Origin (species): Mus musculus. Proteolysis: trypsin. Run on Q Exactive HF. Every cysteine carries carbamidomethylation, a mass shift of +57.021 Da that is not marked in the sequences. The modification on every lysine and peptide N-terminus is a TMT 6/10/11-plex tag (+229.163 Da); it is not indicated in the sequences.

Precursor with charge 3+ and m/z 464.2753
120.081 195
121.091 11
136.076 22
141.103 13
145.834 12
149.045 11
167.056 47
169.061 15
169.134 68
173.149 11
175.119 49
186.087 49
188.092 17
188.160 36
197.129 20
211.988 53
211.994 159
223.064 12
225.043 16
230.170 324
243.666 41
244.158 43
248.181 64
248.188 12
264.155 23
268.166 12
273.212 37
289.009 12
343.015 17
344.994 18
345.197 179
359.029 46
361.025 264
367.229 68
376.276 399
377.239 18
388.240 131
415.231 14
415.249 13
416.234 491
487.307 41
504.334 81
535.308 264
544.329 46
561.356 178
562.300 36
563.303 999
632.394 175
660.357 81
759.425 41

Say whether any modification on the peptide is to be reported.
No reportable modification.

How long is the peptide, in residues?
Length: 9 residues.

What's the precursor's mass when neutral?
Take the m/z, subtract 1.00728, multiply what remains by 3, and you get 1389.804 Da.

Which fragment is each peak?
376.276 is y1; 504.334 is y2; 561.356 is y3; 632.394 is y4; 345.197 is b1; 416.234 is b2; 563.303 is b3; 660.357 is b4; 759.425 is b5; 487.307 is y2-NH3; 244.158 is y2-NH3 2+; 544.329 is y3-NH3; 388.240 is a2; 535.308 is a3; 169.134 is internal PV-CO; 186.087 is internal GQ; 197.129 is internal PV; 268.166 is internal PVA; 415.231 is internal AFPV; 120.081 is F immonium; 230.170 is intact tag

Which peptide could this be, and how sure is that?
DAFPVAGQK (confident)